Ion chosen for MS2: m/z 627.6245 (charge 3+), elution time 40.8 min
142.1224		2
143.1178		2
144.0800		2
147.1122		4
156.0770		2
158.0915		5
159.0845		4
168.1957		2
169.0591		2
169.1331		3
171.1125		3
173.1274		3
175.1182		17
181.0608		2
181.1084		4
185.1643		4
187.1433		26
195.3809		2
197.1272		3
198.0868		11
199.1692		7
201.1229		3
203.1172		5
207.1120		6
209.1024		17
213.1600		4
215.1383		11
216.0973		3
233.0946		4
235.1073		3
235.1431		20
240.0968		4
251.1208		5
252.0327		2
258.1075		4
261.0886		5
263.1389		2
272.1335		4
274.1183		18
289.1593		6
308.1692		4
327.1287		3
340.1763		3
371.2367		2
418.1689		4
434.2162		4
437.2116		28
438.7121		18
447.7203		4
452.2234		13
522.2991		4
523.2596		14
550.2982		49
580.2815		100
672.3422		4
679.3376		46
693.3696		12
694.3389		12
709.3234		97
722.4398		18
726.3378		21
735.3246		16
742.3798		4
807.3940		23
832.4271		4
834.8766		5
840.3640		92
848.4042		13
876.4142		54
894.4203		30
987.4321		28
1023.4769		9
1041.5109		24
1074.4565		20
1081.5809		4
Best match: HAVELEQSFMEGAYNR, probability 0.99
PTMs: none
Formula: C81H121N23O27S
Matched intensity: 72%
Cleavages seen: 14 of 15
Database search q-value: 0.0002
Fragment annotation: y5 (580.28), y6 (709.32), y7 (840.36), b8-H2O (876.41), b5 (550.30), b6 (679.34), b8 (894.42), y8 (987.43), b4 (437.21), b7 (807.39), y9 (1074.46), b8-H2O^2 (438.71), b2 (209.10), y1 (175.12), y4 (523.26), y3 (452.22), int. QS-H2O (198.09), b9-H2O (1023.48), int. SF-CO (207.11), y2 (289.16), y1-NH3 (158.09), int. ME (261.09), a5 (522.30), b3 (308.17), y3-H2O (434.22), int. ME-CO (233.09), int. EQ (258.11), y2-NH3 (272.13), a2 (181.11), b8^2 (447.72), int. EQ-H2O (240.10), int. AV (171.11), b6^2 (340.18), int. SF (235.11), int. QS (216.10), int. AV-CO (143.12)

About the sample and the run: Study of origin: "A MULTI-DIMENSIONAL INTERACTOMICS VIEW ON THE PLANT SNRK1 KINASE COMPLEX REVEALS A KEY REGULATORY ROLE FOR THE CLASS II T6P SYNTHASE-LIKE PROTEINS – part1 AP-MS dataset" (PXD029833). Organism of origin: Arabidopsis thaliana. Digested with trypsin.